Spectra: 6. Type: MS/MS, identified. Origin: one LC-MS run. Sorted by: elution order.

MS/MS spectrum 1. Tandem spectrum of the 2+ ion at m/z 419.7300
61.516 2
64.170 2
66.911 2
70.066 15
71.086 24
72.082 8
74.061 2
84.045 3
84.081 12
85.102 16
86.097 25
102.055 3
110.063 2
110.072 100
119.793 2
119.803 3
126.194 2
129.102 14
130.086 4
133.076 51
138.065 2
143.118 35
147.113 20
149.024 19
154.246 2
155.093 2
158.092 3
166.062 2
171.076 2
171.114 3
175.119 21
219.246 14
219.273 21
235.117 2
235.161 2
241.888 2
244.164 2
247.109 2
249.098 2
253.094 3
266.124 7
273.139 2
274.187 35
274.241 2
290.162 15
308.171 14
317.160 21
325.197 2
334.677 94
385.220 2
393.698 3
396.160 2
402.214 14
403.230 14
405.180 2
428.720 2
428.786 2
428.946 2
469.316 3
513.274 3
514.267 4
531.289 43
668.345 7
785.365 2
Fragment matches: 175.119 is y1 +R; 274.187 is y2 +V; 403.230 is y3 +E; 531.289 is y4 +Q; 668.345 is y5 +H; 334.677 is y5²⁺; 171.114 is b2 +GL; 308.171 is b3 +H; 158.092 is y1-NH3; 385.220 is y3-H2O; 513.274 is y4-H2O; 514.267 is y4-NH3; 290.162 is b3-H2O; 143.118 is a2; 266.124 is int(HQ); 72.082 is immonium V; 84.045 is immonium E-H2O; 86.097 is immonium L/I; 102.055 is immonium E; 110.072 is immonium H
Candidate peptides:
#1 GLHQEVR - 99%
Modified residues: none
Bonds covered: 5 of 6
Taxon: Drosophila melanogaster
Measured neutral mass: 837.445 Da
Order taken from the database: G1-L2

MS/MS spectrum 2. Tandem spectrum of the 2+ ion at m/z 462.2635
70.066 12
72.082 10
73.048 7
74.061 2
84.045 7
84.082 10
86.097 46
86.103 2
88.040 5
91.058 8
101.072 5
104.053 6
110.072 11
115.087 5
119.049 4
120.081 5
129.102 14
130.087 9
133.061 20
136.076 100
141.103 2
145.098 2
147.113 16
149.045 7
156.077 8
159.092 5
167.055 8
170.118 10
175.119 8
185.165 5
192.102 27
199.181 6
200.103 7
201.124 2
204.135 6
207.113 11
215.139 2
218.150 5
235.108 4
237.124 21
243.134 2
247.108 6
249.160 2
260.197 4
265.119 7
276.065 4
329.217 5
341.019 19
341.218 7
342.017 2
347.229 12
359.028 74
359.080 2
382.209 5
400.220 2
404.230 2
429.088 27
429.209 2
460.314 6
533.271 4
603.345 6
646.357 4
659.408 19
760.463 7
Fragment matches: 147.113 is y1 +K; 260.197 is y2 +L; 347.229 is y3 +S; 460.314 is y4 +I; 659.408 is y6 +AQ; 760.463 is y7 +T; 265.119 is b2 +YT; 129.102 is y1-H2O; 130.087 is y1-NH3; 329.217 is y3-H2O; 247.108 is b2-H2O; 237.124 is a2; 400.220 is int(AQIS); 74.061 is immonium T; 84.045 is immonium Q-NH3; 84.082 is immonium K-NH3; 86.097 is immonium L/I; 101.072 is immonium Q; 136.076 is immonium Y
Candidate peptides:
#1 YTAQISLK - 99%
Modified residues: none
Bonds covered: 6 of 7
Taxon: Drosophila melanogaster
Measured neutral mass: 922.512 Da
Order taken from the database: A3-Q4

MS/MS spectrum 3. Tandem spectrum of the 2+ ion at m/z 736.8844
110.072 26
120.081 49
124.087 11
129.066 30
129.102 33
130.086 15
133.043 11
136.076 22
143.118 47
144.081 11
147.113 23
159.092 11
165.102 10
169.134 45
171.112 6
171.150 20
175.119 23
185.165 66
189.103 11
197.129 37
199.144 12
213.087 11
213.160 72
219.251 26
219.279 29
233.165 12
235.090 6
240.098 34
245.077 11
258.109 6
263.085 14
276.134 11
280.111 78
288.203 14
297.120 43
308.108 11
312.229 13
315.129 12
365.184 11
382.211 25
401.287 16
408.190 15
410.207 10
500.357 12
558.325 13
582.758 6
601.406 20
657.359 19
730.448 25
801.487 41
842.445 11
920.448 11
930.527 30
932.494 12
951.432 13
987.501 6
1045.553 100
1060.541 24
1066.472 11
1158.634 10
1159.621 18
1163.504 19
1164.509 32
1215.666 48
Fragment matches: 175.119 is y1 +R; 288.203 is y2 +L; 401.287 is y3 +L; 500.357 is y4 +V; 601.406 is y5 +T; 730.448 is y6 +E; 801.487 is y7 +A; 930.527 is y8 +E; 1045.553 is y9 +D; 1158.634 is y10 +I; 1215.666 is y11 +G; 258.109 is b2 +EQ; 315.129 is b3 +G; 240.098 is b2-H2O; 297.120 is b3-H2O; 410.207 is b4-H2O
Candidate peptides:
#1 EQGIDEAETVLLR - 99%
Modified residues: none
Bonds covered: 11 of 12
Taxon: Drosophila melanogaster
Measured neutral mass: 1471.754 Da
Order taken from the database: E1-Q2
Probable second peptide in the scan: VLVVGAGGIGC[Carbamidomethyl]EVLK [z=2] - 147.113 is y1; 213.160 is b2; 312.229 is b3; 932.494 is y9; 1060.541 is y11; 1159.621 is y12

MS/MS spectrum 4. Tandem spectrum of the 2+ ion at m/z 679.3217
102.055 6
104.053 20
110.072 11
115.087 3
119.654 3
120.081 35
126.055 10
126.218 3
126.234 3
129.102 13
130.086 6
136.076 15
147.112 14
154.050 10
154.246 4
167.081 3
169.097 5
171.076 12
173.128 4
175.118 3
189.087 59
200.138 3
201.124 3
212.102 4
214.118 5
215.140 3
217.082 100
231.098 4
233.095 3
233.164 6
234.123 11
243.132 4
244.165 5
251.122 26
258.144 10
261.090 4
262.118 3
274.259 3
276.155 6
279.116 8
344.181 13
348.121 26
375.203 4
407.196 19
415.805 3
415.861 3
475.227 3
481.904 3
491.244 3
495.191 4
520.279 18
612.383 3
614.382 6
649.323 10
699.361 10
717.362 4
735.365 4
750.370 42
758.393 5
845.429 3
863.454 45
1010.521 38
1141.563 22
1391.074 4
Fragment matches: 147.112 is y1 +K; 276.155 is y2 +E; 407.196 is y3 +M; 520.279 is y4 +L; 649.323 is y5 +E; 750.370 is y6 +T; 863.454 is y7 +L; 1010.521 is y8 +F; 1141.563 is y9 +M; 217.082 is b2 +SE; 348.121 is b3 +M; 495.191 is b4 +F; 129.102 is y1-H2O; 130.086 is y1-NH3; 258.144 is y2-H2O; 189.087 is a2; 215.140 is int(LT); 231.098 is int(TE); 233.095 is int(EM-CO); 243.132 is int(EL); 251.122 is int(MF-CO); 261.090 is int(EM); 279.116 is int(MF); 344.181 is int(LTE); 102.055 is immonium E; 104.053 is immonium M; 120.081 is immonium F
Candidate peptides:
#1 SEMFLTELMEK - 99%
Modified residues: none
Bonds covered: 9 of 10
Taxon: Drosophila melanogaster
Measured neutral mass: 1356.629 Da
Order taken from the database: S1-E2

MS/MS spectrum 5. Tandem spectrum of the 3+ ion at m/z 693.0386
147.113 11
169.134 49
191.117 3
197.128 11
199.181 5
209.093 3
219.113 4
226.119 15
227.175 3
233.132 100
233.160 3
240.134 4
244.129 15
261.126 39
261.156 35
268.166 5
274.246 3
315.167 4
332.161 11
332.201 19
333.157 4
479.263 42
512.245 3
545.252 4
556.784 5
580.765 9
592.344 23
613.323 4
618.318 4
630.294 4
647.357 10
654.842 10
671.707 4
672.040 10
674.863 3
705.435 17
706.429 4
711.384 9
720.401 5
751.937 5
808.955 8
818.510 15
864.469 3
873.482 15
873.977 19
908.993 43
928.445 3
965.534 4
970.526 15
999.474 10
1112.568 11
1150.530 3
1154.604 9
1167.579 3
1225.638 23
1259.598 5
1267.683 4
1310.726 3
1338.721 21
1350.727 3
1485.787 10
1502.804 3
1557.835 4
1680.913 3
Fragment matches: 147.113 is y1 +K; 261.156 is y2 +N; 479.263 is y4 +FA; 240.134 is y4²⁺; 592.344 is y5 +I; 705.435 is y6 +L; 818.510 is y7 +L; 808.955 is y14²⁺; 873.482 is y15²⁺ +E; 965.534 is y17²⁺ +LA; 261.126 is b2 +M[Oxidation]L; 332.161 is b3 +A; 545.252 is b9²⁺; 580.765 is b10²⁺ +A; 1259.598 is b11 +V; 630.294 is b11²⁺; 1485.787 is b13 +LL; 908.993 is b16²⁺ +IFA; 244.129 is y2-NH3; 315.167 is y3-NH3; 197.128 is b2-CH4SO; 268.166 is b3-CH4SO; 864.469 is b15-H2O²⁺; 233.132 is a2; 671.707 is precursor-CH4SO³⁺; 191.117 is int(FA-CO); 199.181 is int(LL-CO); 219.113 is int(FA); 227.175 is int(LL); 333.157 is int(FAN); 873.977 is y15²⁺ isotope
Candidate peptides:
#1 M[Oxidation]LAEDELRDAVLLIFANK - 99%
Modified residues: oxidation on M1
Bonds covered: 12 of 17
Taxon: Drosophila melanogaster
Measured neutral mass: 2076.094 Da
Order taken from the database: D5-D9, F15-A16

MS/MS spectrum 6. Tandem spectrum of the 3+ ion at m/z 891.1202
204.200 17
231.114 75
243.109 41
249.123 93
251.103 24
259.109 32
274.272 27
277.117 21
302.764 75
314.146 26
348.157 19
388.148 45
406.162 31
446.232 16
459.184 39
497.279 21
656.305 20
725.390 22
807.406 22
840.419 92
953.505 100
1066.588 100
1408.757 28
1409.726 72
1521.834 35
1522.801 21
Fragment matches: 497.279 is y4; 725.390 is y6 +LD; 840.419 is y7 +D; 953.505 is y8 +I; 1066.588 is y9 +I; 1408.757 is y12 +NDI; 1521.834 is y13 +I; 277.117 is b2 +EF; 406.162 is b3 +E; 259.109 is b2-H2O; 388.148 is b3-H2O; 459.184 is b4-H2O; 249.123 is a2; 243.109 is int(NQ); 314.146 is int(NQA); 348.157 is int(FEA)
Candidate peptides:
#1 EFEAFNVNQAINDIIIDLDNHVK - 90%
Modified residues: none
Bonds covered: 9 of 22
Taxon: Drosophila melanogaster
Measured neutral mass: 2670.339 Da
Order taken from the database: E1-F2, A4-A10, N12-I14, L18-D19, N20-K23

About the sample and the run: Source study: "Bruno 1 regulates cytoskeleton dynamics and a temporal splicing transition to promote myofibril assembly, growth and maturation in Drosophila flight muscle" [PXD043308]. Organism: Drosophila melanogaster. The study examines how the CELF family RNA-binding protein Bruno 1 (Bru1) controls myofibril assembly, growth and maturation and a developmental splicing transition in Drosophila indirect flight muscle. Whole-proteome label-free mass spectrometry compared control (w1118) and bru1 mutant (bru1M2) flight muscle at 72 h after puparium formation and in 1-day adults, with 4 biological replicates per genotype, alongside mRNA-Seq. Recorded for this sample: material: flight muscle. Protein cleavage by trypsin. Instrument and fragmentation method: Q Exactive HF, HCD.